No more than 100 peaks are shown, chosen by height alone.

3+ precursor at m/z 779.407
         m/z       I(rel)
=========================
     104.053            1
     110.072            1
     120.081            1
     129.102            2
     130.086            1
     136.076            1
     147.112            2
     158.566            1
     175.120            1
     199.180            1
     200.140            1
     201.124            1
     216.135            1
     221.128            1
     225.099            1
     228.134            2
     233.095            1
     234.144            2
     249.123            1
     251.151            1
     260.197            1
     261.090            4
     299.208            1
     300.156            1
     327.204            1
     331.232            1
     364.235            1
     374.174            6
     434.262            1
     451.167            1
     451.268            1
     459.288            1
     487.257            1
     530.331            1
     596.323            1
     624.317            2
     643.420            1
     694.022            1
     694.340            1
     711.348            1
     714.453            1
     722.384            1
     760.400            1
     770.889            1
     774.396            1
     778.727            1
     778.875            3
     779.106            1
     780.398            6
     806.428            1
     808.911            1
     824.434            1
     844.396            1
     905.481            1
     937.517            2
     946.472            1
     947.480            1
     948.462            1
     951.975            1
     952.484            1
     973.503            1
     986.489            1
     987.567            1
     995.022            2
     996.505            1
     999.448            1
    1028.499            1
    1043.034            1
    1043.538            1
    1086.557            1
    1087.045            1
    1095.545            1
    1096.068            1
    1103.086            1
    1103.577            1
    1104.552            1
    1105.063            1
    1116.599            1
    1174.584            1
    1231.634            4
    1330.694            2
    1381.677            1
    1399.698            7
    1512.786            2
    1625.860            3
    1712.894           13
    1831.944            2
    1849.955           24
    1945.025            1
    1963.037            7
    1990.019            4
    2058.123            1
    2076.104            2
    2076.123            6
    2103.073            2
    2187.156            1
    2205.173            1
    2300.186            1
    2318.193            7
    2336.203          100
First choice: MELLHSLLPQGPDRWESLSK, probability 99%
Modified residues: none; Theoretical neutral mass: 2335.1995 Da; Intensity explained: 80%; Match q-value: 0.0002; Protein match: Probable E3 ubiquitin-protein ligase HERC1 (HERC1, Q15751); Organism: Homo sapiens; Observed mass: 2335.199 Da; Order not shown by the fragments: P9-Q10, G11-D13, R14-E16, S17-L18
Fragment matches: 104.053 Imm-M | 110.072 Imm-H | 129.102 y1-H2O | 130.086 y1-NH3 | 147.112 y1 | 201.124 int. SL | 216.135 y2-H2O | 225.099 int. HS | 233.095 a2 | 234.144 y2 | 251.151 int. LH | 261.090 b2 | 364.235 int. LLH | 374.174 b3 | 434.262 y4 | 451.268 int. LLHS | 487.257 b4 | 596.323 a5 | 624.317 b5 | 711.348 b6 | 806.428 b7-H2O | 824.434 b7 | 905.481 y7 | 937.517 b8 | 951.975 b16^2+ | 952.484 b16^2+ isotope | 973.503 y17-NH3^2+ | 986.489 b17-H2O^2+ | 1043.034 b18-H2O^2+ | 1043.538 b18-H2O^2+ isotope | 1086.557 b19-H2O^2+ | 1087.045 b19-NH3^2+ | 1095.545 b19^2+ | 1103.086 y19^2+ | 1174.584 y10 | 1381.677 y12-H2O | 1399.698 y12 | 1512.786 y13 | 1625.860 y14 | 1712.894 y15 | 1831.944 y16-H2O | 1849.955 y16 | 1945.025 y17-H2O | 1963.037 y17 | 2058.123 y18-H2O | 2076.123 y18 | 2103.073 b18 | 2187.156 y19-H2O | 2205.173 y19 | 2336.203 precursor

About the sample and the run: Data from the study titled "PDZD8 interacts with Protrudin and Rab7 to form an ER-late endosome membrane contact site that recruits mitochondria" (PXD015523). Material from Homo sapiens was analysed. Sample conditions: strain: HCT116; material: cells; treatment: DSP crosslinking; extract: immunoprecipitation, on-bead tryptic digest. Digest: trypsin. The mass spectrometer was Q Exactive Plus. Multiply charged fragments may be listed at their singly charged m/z, since the data were charge-deconvoluted.